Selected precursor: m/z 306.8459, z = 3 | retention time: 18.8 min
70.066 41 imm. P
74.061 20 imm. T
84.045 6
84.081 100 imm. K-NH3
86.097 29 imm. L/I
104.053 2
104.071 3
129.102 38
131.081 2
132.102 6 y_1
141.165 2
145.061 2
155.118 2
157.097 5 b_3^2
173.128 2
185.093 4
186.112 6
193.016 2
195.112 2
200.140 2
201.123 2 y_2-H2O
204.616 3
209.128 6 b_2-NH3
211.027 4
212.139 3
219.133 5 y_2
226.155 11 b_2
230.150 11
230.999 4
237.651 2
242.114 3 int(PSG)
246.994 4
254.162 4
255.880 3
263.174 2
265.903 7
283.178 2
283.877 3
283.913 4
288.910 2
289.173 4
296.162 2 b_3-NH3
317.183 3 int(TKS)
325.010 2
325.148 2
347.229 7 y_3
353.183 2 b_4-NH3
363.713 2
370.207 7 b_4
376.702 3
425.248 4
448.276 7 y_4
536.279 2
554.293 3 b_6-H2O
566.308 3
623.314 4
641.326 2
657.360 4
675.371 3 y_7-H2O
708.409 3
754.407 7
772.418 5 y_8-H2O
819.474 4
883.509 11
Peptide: KPSGTTKSL 99%
Mods: none
Molecular formula: C39H71N11O14
Calculated mass: 917.5182 Da
Precursor mass error: -2.5 ppm
Intensity explained: 58%
Bonds covered: 7 of 8
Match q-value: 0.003
Residues whose order the peaks leave open: K1-P2

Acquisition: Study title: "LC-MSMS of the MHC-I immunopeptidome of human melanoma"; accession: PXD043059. The sample under study is from Homo sapiens. Recorded for this sample: extract: MHC class I immunoprecipitated peptides. Peptides analyzed as is, no protease digest. Tandem mass spectra were obtained on orbitrap.